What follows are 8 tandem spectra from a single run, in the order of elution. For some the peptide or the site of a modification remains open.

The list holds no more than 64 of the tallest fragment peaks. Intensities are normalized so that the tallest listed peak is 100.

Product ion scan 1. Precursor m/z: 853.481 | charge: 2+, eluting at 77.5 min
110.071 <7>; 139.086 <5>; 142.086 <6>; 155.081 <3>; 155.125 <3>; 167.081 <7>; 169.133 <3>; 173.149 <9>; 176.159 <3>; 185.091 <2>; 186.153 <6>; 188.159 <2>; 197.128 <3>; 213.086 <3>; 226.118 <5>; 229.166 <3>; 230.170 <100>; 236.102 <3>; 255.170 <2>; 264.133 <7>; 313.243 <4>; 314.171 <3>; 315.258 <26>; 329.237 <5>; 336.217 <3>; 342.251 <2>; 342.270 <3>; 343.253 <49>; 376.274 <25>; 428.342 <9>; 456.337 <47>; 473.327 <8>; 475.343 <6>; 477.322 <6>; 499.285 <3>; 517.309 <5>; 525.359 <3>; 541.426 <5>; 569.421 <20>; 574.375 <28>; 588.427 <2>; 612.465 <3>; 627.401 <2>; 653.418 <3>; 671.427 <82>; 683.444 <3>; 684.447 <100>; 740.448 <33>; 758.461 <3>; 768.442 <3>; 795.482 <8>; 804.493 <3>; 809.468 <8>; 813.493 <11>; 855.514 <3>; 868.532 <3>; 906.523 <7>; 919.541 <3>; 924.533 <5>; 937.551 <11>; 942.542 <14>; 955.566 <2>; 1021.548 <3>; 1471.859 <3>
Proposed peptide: [TMT6plex]-LLLDPSS[Phospho]PPTK[TMT6plex]
Confidence: probable, 95%
Calculated mass: 1704.9469 Da; Matched intensity: 75%; Neutral mass: 1704.947 Da
Labelled peaks:
ion	m/z
int. PS-H2O	167.081
int. PS	185.091
int. DP	213.086
tag ion	230.170
a1	315.258
b1	343.253
y1	376.274
a2	428.342
b2	456.337
y2	477.322
a3	541.426
b3	569.421
y3	574.375
y4-H2O	653.418
y4	671.427
b4	684.447
y5-H3PO4	740.448
precursor-H3PO4(2+)	804.493
b6	868.532
y7-H3PO4	924.533
b7-H3PO4	937.551

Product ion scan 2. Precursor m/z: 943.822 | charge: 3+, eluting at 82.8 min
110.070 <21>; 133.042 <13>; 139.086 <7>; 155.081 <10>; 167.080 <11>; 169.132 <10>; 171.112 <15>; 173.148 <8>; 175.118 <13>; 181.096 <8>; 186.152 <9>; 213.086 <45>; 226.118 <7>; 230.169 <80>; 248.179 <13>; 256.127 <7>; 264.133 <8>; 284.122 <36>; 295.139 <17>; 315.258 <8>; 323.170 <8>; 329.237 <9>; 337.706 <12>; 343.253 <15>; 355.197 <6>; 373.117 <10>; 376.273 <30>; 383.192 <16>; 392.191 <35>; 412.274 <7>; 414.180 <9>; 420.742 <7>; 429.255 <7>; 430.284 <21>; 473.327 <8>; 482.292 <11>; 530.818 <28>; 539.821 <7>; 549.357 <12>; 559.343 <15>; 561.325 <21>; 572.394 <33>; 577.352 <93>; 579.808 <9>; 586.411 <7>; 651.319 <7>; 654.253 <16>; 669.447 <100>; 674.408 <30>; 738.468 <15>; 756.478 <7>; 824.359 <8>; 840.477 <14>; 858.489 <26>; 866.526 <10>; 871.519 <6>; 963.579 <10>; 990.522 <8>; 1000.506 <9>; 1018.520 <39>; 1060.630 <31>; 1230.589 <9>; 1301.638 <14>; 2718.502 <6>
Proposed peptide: [TMT6plex]-ISFPPSC[Carbamidomethyl]PDAVVATPPGAS[Phospho]PPVK[TMT6plex]
Confidence: probable, 90%
Calculated mass: 2828.4589 Da; Matched intensity: 74%; Neutral mass: 2828.444 Da
Labelled peaks:
ion	m/z
Imm-C(cam)	133.042
int. PG	155.081
int. AV	171.112
int. PD	213.086
int. PGA	226.118
tag ion	230.169
int. PDA	284.122
a1	315.258
int. PPGA	323.170
b1	343.253
int. C[Carbamidomethyl]PD	373.117
y1	376.273
int. PDAV	383.192
b2-H2O	412.274
b2	430.284
y8-H3PO4(2+)	482.292
y9-H3PO4(2+)	530.818
a3	549.357
b3-H2O	559.343
y3	572.394
b3	577.352
y9(2+)	579.808
int. PPSC[Carbamidomethyl]PD	654.253
y4	669.447
b4	674.408
y5-H3PO4	738.468
b6-H2O	840.477
b6	858.489
y7-H3PO4	866.526
y8-H3PO4	963.579
a7	990.522
b7-H2O	1000.506
b7	1018.520
y9-H3PO4	1060.630
b9	1230.589
b10	1301.638

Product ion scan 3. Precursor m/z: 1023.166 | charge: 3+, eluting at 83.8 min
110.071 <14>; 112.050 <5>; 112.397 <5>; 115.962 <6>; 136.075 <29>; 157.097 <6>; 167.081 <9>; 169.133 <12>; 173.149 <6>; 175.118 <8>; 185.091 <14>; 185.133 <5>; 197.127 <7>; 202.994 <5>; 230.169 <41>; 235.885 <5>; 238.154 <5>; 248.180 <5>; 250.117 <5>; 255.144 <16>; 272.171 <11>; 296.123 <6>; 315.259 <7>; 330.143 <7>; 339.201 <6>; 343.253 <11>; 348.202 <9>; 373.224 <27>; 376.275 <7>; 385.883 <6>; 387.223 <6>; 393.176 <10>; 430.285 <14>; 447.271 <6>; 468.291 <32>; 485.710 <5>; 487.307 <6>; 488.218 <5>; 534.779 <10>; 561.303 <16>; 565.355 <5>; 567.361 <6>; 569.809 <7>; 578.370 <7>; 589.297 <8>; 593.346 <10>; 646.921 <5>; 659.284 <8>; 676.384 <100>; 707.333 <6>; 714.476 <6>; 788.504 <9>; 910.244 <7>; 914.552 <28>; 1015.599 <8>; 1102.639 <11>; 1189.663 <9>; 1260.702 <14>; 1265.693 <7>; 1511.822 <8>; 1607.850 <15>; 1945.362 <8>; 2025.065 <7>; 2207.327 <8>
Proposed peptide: [TMT6plex]-ISYT[Phospho]PPES[Phospho]PVPSYASSTPLHVPVPR
Confidence: secure, 98%
Calculated mass: 3066.4708 Da; Matched intensity: 63%; Neutral mass: 3066.476 Da
Labelled peaks:
ion	m/z
Imm-H	110.071
Imm-Y	136.075
int. PS-CO	157.097
int. PS-H2O	167.081
int. PV-CO	169.133
y1	175.118
int. PS	185.091
int. PV	197.127
tag ion	230.169
y2-NH3	255.144
y2	272.171
a1	315.259
b1	343.253
int. PLH	348.202
b2	430.285
int. PLHV	447.271
y4	468.291
a3	565.355
y5	567.361
b3	593.346
b4-H3PO4	676.384
y8	914.552
y9	1015.599
y10	1102.639
y11	1189.663
y12	1260.702
y15	1607.850

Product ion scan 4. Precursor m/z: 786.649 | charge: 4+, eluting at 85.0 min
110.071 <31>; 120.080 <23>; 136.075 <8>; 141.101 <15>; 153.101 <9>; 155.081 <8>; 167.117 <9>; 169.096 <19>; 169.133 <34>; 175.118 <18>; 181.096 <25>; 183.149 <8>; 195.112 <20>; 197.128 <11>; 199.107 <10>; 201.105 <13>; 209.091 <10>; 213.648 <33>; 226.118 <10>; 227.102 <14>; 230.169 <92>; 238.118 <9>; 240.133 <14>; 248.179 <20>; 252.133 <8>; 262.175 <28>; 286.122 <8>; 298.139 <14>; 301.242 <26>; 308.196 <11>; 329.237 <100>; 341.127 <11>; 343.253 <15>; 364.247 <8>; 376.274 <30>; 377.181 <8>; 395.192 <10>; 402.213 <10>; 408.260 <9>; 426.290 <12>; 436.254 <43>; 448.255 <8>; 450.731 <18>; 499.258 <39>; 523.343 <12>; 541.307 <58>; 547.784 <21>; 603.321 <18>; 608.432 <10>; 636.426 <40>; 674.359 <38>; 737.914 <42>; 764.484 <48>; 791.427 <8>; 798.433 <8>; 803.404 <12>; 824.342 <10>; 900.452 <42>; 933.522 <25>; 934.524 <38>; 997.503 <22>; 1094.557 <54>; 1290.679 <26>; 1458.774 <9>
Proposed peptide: [TMT6plex]-VPPLQPMGPTC[Carbamidomethyl]PT[Phospho]PAPVPPPEAPSPFR
Confidence: favoured, 70%
Runners-up: [TMT6plex]-VPPLQPMGPT[Phospho]C[Carbamidomethyl]PTPAPVPPPEAPSPFR - outside chance, 25%
The doubt is over which residue is modified.
Neutral mass: 3142.567 Da
Labelled peaks under the best match:
ion	m/z
Imm-F	120.080
int. PA-CO	141.101
int. GP	155.081
int. PP-CO	167.117
int. PA	169.096
int. PV-CO	169.133
y1	175.118
int. PT-H2O	181.096
int. PP	195.112
int. PV	197.128
int. PT	199.107
int. PE-H2O	209.091
int. QP	226.118
int. PE	227.102
tag ion	230.169
int. PMG	286.122
int. PEA	298.139
a1	301.242
int. PPL	308.196
b1	329.237
int. PPEA	395.192
b2	426.290
int. PPLQ	436.254
y8(2+)	450.731
y9(2+)	499.258
b3	523.343
y10(2+)	547.784
y5	603.321
a4	608.432
b4	636.426
y6	674.359
b5	764.484
y7	803.404
y8	900.452
y9	997.503
y10	1094.557
y12	1290.679
y14	1458.774

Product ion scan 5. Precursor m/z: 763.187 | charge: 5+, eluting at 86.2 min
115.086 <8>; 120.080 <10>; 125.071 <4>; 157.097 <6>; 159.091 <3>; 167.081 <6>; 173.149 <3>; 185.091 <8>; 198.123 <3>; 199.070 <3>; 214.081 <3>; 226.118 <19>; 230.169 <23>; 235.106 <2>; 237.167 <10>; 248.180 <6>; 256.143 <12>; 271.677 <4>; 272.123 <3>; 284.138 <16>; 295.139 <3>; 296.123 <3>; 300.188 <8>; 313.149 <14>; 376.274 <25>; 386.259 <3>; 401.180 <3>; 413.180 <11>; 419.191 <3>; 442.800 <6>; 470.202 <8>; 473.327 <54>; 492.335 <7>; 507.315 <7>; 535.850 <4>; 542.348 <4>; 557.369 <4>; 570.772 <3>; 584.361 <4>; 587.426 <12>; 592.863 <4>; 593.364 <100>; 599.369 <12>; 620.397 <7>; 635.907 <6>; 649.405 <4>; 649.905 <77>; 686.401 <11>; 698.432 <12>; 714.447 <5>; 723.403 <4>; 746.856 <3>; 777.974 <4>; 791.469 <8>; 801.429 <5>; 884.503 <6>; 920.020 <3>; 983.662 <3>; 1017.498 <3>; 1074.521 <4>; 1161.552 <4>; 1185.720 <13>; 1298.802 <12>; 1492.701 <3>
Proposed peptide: [TMT6plex]-K[TMT6plex]PSLVSDLPWEGAAPQSPSFSGSEDSGS[Phospho]PK[TMT6plex]
Confidence: secure, 99%
Calculated mass: 3810.8962 Da; Matched intensity: 87%; Neutral mass: 3810.899 Da
Labelled peaks:
ion	m/z
Imm-F	120.080
int. PS-CO	157.097
Imm-W	159.091
int. PS-H2O	167.081
int. PS	185.091
int. PQ-CO	198.123
int. PQ	226.118
tag ion	230.169
int. SF	235.106
y2(2+)	237.167
int. PW-CO	256.143
y3-H3PO4(2+)	271.677
int. SPS	272.123
int. PW	284.138
int. PQS-H2O	295.139
y4-H3PO4(2+)	300.188
int. PQS	313.149
y1	376.274
b3(2+)	386.259
int. PWE	413.180
int. SPSF	419.191
b4(2+)	442.800
int. PWEG	470.202
y2	473.327
b5(2+)	492.335
b6(2+)	535.850
y3-H3PO4	542.348
b7-H2O(2+)	584.361
b1	587.426
b7(2+)	593.364
y4-H3PO4	599.369
b8(2+)	649.905
y5-H3PO4	686.401
b9(2+)	698.432
y13-H3PO4(2+)	746.856
b10(2+)	791.469
y6-H3PO4	801.429
b12(2+)	884.503
b13(2+)	920.020
b5	983.662
y8-H3PO4	1017.498
y9-H3PO4	1074.521
y10-H3PO4	1161.552
b7	1185.720
b8	1298.802
y13-H3PO4	1492.701

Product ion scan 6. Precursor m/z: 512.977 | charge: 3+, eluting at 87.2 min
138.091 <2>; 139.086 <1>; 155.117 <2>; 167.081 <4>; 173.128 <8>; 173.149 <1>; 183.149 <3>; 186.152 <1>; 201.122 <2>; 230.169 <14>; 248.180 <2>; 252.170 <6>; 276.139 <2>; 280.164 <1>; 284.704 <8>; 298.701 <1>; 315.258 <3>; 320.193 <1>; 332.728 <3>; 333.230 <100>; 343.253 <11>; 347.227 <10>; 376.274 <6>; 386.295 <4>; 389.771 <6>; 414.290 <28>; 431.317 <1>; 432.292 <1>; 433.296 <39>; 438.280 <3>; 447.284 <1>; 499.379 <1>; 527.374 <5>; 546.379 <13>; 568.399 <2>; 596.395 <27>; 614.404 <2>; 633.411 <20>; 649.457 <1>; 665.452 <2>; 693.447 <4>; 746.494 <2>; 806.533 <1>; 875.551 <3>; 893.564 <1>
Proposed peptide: [TMT6plex]-LALS[Phospho]PLSLGK[TMT6plex]
Confidence: secure, 99%
Calculated mass: 1535.9094 Da; Matched intensity: 53%; Neutral mass: 1535.909 Da
Labelled peaks:
ion	m/z
int. LS-CO	173.128
int. LS	201.122
tag ion	230.169
a1	315.258
b1	343.253
y1	376.274
a2	386.295
b2	414.290
y2	433.296
a3	499.379
b3	527.374
y3	546.379
b4-H3PO4	596.395
y4	633.411
b5-H3PO4	693.447
y5	746.494
b6-H3PO4	806.533
b7-H3PO4	893.564

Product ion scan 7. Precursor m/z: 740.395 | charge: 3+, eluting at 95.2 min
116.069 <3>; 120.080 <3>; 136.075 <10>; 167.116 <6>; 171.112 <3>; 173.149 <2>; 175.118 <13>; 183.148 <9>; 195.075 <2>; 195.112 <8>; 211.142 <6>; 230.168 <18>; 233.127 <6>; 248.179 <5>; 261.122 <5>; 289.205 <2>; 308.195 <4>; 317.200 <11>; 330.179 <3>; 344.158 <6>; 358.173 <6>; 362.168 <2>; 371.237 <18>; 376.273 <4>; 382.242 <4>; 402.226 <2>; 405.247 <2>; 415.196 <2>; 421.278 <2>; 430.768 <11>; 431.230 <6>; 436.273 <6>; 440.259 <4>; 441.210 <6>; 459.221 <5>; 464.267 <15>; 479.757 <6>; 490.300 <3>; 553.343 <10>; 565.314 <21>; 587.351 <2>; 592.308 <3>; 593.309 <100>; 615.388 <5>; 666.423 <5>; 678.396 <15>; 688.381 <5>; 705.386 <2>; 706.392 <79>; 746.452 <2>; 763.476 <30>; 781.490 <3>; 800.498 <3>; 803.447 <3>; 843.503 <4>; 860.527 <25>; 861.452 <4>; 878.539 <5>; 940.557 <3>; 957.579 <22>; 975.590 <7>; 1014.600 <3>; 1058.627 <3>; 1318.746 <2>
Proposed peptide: [TMT6plex]-SFELPPYTPPPILS[Phospho]PVR
Confidence: secure, 99%
Calculated mass: 2218.1642 Da; Matched intensity: 87%; Neutral mass: 2218.163 Da
Labelled peaks:
ion	m/z
Imm-F	120.080
Imm-Y	136.075
int. PP-CO	167.116
y1	175.118
int. LP-CO	183.148
int. PP	195.112
int. LP	211.142
tag ion	230.168
int. PY-CO	233.127
int. PY	261.122
a1	289.205
int. LPP	308.195
b1	317.200
int. PYT-H2O	344.158
int. PPY	358.173
int. PYT	362.168
y3	371.237
y7-H3PO4(2+)	382.242
int. PPPI	405.247
int. PPIL	421.278
y8-H3PO4(2+)	430.768
y7(2+)	431.230
a2	436.273
y4-H3PO4	440.259
int. PPYT	459.221
b2	464.267
y8(2+)	479.757
y5-H3PO4	553.343
a3	565.314
b3	593.309
y6-H3PO4	666.423
a4	678.396
b4-H2O	688.381
b4	706.392
y7-H3PO4	763.476
b5	803.447
y8-H3PO4	860.527
y7	861.452
y9-H3PO4	957.579
y10-H3PO4	1058.627
y12-H3PO4	1318.746

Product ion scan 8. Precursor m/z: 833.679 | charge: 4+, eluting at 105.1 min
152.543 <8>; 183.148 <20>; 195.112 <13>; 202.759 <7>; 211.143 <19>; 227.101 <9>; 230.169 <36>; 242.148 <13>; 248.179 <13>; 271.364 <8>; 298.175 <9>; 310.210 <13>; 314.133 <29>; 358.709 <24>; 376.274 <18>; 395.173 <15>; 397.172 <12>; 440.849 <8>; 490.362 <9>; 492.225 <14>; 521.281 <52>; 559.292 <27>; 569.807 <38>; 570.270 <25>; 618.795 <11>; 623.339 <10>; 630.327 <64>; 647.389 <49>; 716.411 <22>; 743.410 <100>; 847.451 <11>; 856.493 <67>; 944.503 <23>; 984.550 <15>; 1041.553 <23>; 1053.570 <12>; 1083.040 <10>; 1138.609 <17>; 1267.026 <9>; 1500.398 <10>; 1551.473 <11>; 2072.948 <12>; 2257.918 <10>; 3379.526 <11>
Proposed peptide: [TMT6plex]-EAEALLQSMGLTPESPIVPPPMS[Phospho]PSSK[TMT6plex]
Confidence: probable, 90%
Calculated mass: 3330.6898 Da; Matched intensity: 82%; Neutral mass: 3330.687 Da
Labelled peaks:
ion	m/z
int. PI-CO	183.148
int. PP	195.112
int. PI	211.143
int. PE	227.101
tag ion	230.169
int. LQ	242.148
int. SPI	298.175
int. PIV	310.210
int. PES	314.133
y5-H3PO4(2+)	358.709
y1	376.274
y8-H3PO4(2+)	521.281
b3	559.292
y9-H3PO4(2+)	569.807
y8(2+)	570.270
y9(2+)	618.795
int. PESPIV	623.339
b4	630.327
y4	647.389
y5-H3PO4	716.411
b5	743.410
y6-H3PO4	847.451
b6	856.493
y7-H3PO4	944.503
b7	984.550
y8-H3PO4	1041.553
b8-H2O	1053.570
y9-H3PO4	1138.609

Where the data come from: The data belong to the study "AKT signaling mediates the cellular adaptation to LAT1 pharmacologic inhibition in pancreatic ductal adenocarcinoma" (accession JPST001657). Sample origin: Homo sapiens. Digestion protease: trypsin. Recorded on Q Exactive.